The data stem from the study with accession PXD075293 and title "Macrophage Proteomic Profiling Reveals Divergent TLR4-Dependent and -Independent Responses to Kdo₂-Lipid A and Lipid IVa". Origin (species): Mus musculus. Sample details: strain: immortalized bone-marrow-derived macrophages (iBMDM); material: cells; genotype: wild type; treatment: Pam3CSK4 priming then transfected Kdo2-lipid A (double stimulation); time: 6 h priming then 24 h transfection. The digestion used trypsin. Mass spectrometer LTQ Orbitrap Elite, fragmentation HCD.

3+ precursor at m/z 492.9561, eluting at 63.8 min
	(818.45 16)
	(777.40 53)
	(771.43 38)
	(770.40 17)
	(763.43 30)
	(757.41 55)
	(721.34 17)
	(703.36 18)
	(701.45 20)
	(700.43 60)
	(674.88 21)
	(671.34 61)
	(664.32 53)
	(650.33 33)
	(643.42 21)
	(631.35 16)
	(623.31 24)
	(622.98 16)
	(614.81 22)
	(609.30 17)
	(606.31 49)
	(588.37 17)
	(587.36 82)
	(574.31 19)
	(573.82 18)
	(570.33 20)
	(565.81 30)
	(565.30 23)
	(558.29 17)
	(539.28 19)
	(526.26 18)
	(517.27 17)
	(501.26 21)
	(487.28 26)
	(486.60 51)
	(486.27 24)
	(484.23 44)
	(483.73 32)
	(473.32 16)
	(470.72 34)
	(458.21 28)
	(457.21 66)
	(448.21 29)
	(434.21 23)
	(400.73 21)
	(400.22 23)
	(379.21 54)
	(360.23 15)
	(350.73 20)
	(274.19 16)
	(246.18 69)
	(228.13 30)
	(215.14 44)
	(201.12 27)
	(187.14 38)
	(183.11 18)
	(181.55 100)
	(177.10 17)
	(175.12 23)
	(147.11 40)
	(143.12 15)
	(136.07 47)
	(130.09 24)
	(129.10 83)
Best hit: KSDGIYIINLK[Carbamidomethyl]R
P(correct): 0.90
PTMs: carbamidomethylation on K11 | Formula: C66H113N19O19 | Intensity explained: 24% | Backbone bonds with an ion: 8 of 11 | Protein's organism: Mus musculus | Precursor neutral mass: 1475.846 Da
Peak identities:
175.12	y_1
360.23	y_2
473.32	y_3
587.36	y_4
700.43	y_5
350.73	y_5^2
674.88	y_11^2
501.26	b_5
664.32	b_6
777.40	b_7
570.33	y_4-17
484.23	b_5-17
487.28	p-17^3
136.07	Y immonium